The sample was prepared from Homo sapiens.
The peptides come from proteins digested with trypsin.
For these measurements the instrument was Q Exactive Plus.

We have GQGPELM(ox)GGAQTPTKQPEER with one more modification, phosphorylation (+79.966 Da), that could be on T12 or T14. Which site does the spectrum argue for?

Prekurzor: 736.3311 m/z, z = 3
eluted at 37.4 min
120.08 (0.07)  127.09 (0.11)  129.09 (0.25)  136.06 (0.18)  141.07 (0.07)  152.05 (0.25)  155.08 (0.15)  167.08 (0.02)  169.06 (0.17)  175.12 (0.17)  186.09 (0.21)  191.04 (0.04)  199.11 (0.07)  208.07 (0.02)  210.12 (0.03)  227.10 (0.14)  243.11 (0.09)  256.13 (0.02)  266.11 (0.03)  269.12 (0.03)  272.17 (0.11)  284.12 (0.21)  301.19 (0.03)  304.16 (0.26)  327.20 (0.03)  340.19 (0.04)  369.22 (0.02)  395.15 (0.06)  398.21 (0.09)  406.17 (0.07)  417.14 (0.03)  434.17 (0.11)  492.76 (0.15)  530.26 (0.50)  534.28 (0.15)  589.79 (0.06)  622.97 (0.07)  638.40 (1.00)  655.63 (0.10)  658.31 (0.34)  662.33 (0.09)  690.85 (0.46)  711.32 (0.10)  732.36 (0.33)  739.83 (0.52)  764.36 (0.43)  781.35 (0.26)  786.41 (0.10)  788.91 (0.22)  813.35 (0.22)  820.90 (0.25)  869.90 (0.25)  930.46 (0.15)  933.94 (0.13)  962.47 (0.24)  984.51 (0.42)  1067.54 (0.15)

The modification lies on T12, hence GQGPELM(ox)GGAQT(ph)PTKQPEER. Evidence: y8^2 at 492.76 and y8 at 984.51. Fits T12. Does not fit T14.

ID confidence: firm
Fragment assignments:
175.12  y1
304.16  y2
530.26  y4
658.31  y5
786.41  y6
984.51  y8
492.76  y8^2
711.32  y12^2
739.83  y13^2
813.35  y14^2
869.90  y15^2
655.63  y17^3
186.09  b2
243.11  b3
1067.54  y9-H3PO4
534.28  y9-H3PO4^2
662.33  y12-H3PO4^2
690.85  y13-H3PO4^2
764.36  y14-H3PO4^2
781.35  y14-CH4SO^2
820.90  y15-H3PO4^2
933.94  y17-H3PO4^2
962.47  y18-H3PO4^2
169.06  b2-NH3
127.09  GP-CO internal
155.08  GP internal
199.11  PT internal
227.10  PE internal
266.11  GPE-H2O internal
284.12  GPE internal
327.20  PTK internal
340.19  PEL internal